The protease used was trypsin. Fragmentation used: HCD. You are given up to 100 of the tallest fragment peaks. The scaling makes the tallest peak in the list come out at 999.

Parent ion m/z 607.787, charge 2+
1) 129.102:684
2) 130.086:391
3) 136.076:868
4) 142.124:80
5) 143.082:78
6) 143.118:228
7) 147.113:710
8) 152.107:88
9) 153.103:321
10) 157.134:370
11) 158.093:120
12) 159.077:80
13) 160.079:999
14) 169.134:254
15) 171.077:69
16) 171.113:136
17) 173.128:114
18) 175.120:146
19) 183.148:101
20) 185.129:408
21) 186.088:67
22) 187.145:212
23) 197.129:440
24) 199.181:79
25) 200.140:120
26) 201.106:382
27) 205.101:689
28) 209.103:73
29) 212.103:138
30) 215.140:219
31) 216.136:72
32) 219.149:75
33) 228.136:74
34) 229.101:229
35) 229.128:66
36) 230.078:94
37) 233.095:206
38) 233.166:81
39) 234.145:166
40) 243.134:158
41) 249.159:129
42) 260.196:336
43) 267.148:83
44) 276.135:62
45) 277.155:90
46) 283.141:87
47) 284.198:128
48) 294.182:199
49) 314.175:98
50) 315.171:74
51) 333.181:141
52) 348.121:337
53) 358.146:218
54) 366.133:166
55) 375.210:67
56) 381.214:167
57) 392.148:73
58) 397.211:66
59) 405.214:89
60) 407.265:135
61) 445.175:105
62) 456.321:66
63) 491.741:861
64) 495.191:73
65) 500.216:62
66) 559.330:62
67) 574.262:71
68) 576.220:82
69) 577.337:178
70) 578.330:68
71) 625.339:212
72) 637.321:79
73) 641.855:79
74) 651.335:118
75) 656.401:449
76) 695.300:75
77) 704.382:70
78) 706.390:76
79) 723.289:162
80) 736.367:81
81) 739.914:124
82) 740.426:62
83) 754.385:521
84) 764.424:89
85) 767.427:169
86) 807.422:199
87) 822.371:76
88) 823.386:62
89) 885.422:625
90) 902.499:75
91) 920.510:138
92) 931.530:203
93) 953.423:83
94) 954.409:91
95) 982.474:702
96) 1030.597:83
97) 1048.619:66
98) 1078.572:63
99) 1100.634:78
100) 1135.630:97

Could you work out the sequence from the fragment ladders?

The 2+ precursor at m/z 607.787 corresponds to a neutral mass of 1213.559 Da.

y ladder as read from the C-terminus, with water plus a proton (19.018) as the base:
y1 147.113: +128.095 = K
y2 260.196: +113.083 = L/I
y3 407.265: +147.069 = F
y5 625.339: +218.074 = a gap that may be A + M(+15.99), or M + S (this step gives no order)
y6 754.385: +129.046 = E
y7 885.422: +131.037 = M
y8 982.474: +97.052 = P
Last y ion to whole peptide (MH+): 232.09 = a gap that may be M + T (this step gives no order)

Result: <gap 232.09>PME<gap 218.074>FLK, incomplete where a mass is shown. Any L could be I.

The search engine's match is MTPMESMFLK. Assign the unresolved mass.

- MT: calculated 232.088, observed 232.09
- SM: calculated 218.073, observed 218.074
Its calculated mass is 1213.555 Da, and the precursor gives 1213.559.

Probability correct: 0.99
Explained peaks:
129.102: y1-H2O
130.086: y1-NH3
147.113: y1
205.101: a2
233.095: b2
260.196: y2
348.121: MES internal
358.146: PME internal
407.265: y3
445.175: PMES internal
491.741: y8^2+
495.191: ESMF internal
576.220: PMESM internal
625.339: y5
723.289: PMESMF internal
736.367: y6-H2O
754.385: y6
885.422: y7
982.474: y8